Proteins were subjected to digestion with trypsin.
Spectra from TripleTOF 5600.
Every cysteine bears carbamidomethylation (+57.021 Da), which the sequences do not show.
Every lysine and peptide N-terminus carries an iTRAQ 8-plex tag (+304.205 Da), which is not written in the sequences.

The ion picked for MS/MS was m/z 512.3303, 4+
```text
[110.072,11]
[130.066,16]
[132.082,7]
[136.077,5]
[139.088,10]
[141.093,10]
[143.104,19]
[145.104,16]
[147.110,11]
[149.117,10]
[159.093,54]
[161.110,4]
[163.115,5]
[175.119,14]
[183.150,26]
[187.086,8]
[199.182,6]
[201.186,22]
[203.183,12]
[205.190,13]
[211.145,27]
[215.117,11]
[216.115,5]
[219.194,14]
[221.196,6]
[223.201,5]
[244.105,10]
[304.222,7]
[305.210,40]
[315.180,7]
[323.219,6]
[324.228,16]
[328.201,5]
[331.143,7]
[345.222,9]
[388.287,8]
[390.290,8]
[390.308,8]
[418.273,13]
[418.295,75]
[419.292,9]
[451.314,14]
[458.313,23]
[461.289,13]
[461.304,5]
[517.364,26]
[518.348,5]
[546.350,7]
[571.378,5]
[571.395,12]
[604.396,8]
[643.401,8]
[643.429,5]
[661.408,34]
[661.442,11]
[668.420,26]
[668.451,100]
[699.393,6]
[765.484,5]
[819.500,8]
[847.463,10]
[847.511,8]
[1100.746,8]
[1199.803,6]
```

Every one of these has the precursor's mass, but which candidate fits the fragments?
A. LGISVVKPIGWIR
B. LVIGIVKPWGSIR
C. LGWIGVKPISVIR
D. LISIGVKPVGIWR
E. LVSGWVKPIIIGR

Best fit: E

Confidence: 0.99
Ions assigned:
159.093: imm. W
175.119: y1
183.150: int(PI-CO)
211.145: int(PI)
215.117: y2-NH3
324.228: int(PII)
328.201: y3-NH3
331.143: int(SGW)
345.222: y3
390.308: a1
418.295: b1
458.313: y4
517.364: b2
571.395: y5
604.396: b3
643.401: b4-H2O
661.408: b4
668.451: y6
765.484: y11²⁺
819.500: a5
847.511: b5
1100.746: y7
1199.803: y8